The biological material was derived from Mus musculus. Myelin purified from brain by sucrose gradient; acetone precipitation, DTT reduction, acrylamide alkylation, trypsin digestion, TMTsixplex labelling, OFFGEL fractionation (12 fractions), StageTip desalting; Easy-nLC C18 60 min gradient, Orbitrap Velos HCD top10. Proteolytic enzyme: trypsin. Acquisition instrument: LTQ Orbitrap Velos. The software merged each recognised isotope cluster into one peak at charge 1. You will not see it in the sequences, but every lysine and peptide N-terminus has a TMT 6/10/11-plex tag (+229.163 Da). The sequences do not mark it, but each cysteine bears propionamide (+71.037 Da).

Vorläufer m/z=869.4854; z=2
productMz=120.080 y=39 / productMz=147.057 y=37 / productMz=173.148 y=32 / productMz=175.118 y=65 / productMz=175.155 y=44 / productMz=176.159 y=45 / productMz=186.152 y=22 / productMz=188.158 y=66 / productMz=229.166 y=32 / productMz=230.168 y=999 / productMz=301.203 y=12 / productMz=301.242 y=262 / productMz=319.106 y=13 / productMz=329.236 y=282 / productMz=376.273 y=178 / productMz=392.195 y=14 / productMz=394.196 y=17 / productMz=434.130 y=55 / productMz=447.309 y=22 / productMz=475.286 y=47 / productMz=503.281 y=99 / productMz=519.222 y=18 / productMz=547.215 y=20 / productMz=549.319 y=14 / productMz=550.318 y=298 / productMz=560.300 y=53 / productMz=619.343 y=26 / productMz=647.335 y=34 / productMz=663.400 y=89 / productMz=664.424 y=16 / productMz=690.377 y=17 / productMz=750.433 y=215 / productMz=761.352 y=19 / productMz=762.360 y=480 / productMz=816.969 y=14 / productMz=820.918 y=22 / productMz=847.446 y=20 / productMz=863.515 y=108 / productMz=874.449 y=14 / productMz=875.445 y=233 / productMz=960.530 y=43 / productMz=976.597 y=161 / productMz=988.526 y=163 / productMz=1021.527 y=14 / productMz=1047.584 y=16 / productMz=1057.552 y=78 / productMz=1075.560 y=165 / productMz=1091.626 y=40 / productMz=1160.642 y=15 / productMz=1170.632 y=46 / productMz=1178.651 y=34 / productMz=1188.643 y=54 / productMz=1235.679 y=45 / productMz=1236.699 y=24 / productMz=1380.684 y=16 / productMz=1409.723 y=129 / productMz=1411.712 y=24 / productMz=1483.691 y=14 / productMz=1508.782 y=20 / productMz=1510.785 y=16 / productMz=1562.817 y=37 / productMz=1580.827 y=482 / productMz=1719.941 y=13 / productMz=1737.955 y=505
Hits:
1. VCGSN[Deamidated]LLSICK (confident, 99%)
Mods: deamidation on N5
Formula: C69[13C]8H134N16[15N]2O22S2
Theoretical neutral mass: 1736.9571 Da
Precursor error: -0.5 ppm
Explained intensity: 80%
Bond coverage: 10 of 10
Measured neutral mass: 1736.956 Da
Order taken from the database: none
Matched peaks: whole tag 230.168, a1 301.242, int(CGS) 319.106, b1 329.236, y1 376.273, int(CGSN[Deamidated]) 434.130, a2 475.286, b2 503.281, y2 550.318, b3 560.300, a4 619.343, b4 647.335, y3 663.400, y4 750.433, b5 762.360, a6 847.446, y5 863.515, b6 875.445, a7 960.530, y6 976.597, b7 988.526, b8-H2O 1057.552, b8 1075.560, y7 1091.626, y8-H2O 1160.642, b9-H2O 1170.632, y8 1178.651, b9 1188.643, y9 1235.679, y10 1409.723, parent 1737.955